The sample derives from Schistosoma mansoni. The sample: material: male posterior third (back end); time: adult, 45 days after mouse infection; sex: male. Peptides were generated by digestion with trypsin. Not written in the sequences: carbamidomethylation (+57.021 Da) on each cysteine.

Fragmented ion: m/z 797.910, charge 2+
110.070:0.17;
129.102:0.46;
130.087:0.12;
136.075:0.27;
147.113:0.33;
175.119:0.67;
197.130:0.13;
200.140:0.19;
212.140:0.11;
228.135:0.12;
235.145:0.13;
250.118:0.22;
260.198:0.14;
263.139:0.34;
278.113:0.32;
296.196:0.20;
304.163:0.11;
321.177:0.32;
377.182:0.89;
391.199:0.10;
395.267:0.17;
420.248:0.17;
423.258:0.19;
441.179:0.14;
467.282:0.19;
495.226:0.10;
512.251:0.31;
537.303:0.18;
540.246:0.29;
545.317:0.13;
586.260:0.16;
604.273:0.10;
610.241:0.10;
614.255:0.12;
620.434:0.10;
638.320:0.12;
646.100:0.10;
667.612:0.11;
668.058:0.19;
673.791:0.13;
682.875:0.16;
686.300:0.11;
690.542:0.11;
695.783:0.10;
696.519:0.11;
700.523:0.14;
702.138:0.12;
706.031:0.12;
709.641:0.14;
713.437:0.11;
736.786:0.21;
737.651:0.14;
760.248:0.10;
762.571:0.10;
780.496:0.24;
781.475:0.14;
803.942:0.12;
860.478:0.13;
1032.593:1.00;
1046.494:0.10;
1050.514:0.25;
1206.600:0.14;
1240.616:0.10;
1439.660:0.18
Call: KM[Oxidation]LGVGESSGNVVSSK 0.90
Molecular formula: C65H115N19O25S
Intensity explained: 16%
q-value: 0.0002
Source protein: Tumor protein p53-inducible protein 11 (G4LUE2)
Protein positions: 22-37
Observed mass: 1593.805 Da
Stretches of unproven order: K1-L3, G4-V5, G6-V12
Peak labels:
y1-H2O 129.102
y1 147.113
y3 321.177
y11 1050.514
y4 420.248
y13 1206.600
b5 545.317
y1-NH3 130.087
b2-CH4SO 212.140